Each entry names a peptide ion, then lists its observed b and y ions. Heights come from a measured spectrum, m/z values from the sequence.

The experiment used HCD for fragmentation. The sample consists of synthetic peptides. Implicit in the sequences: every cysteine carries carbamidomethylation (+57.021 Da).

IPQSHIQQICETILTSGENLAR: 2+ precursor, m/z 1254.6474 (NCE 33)
175.12/26 y(1);
211.14/7 b(2);
246.16/9 y(2);
339.20/8 b(3);
426.23/11 b(4);
473.28/25 y(4);
563.29/100 b(5);
659.35/22 y(6);
676.38/58 b(6);
746.38/37 y(7);
804.44/30 b(7);
847.43/49 y(8);
932.49/36 b(8);
960.51/54 y(9);
1042.03/22 y(18)²⁺;
1045.58/27 b(9);
1073.59/17 y(10);
1085.55/16 y(19)²⁺;
1149.58/6 y(20)²⁺;
1174.64/36 y(11);
1198.11/50 y(21)²⁺;
1303.69/21 y(12);
1334.65/5 b(11);
1435.70/8 b(12);
1463.72/81 y(13);
1548.78/12 b(13);
1576.80/50 y(14);
1661.87/7 b(14);
1704.86/35 y(15);
1832.92/65 y(16);
1946.00/19 y(17)

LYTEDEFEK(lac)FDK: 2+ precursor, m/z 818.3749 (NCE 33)
147.11/18 y(1);
262.14/25 y(2);
277.15/57 b(2);
378.20/12 b(3);
409.21/36 y(3);
609.32/55 y(4);
738.37/39 y(5);
885.44/49 y(6);
1014.48/36 y(7);
1129.50/76 y(8);
1258.55/36 y(9);
1359.60/100 y(10);
1522.66/9 y(11)

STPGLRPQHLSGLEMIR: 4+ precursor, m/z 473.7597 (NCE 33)
175.12/37 y(1);
189.09/26 b(2);
210.13/1 y(3)²⁺;
288.20/12 y(2);
419.24/29 y(3);
459.76/1 y(8)²⁺;
528.29/3 y(9)²⁺;
536.30/2 y(14)³⁺;
548.29/34 y(4);
568.65/18 y(15)³⁺;
592.32/1 y(10)²⁺;
640.84/1 y(11)²⁺;
661.37/10 y(5);
718.39/35 y(6);
718.89/2 y(12)²⁺;
775.44/6 y(13)²⁺;
803.95/27 y(14)²⁺;
805.42/100 y(7);
918.51/24 y(8);
1055.57/2 y(9);
1280.68/2 y(11)

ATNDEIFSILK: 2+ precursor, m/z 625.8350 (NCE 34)
147.11/71 y(1);
173.09/57 b(2);
260.20/44 y(2);
373.28/17 y(3);
460.31/39 y(4);
607.38/100 y(5);
720.47/58 y(6);
849.51/37 y(7);
964.53/64 y(8);
1078.58/60 y(9)

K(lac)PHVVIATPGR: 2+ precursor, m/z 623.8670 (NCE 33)
175.12/11 y(1);
298.18/18 b(2);
329.19/9 y(3);
430.24/6 y(4);
435.24/15 b(3);
475.28/80 y(9)²⁺;
501.28/20 y(5);
523.81/20 y(10)²⁺;
534.30/8 b(4);
614.36/32 y(6);
633.37/5 b(5);
713.43/100 y(7);
746.46/2 b(6);
812.50/46 y(8);
918.54/2 b(8);
949.56/34 y(9);
1046.61/5 y(10)

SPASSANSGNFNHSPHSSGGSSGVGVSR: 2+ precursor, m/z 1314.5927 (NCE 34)
175.12/100 y(1);
185.09/39 b(2);
256.13/49 b(3);
949.47/30 y(11)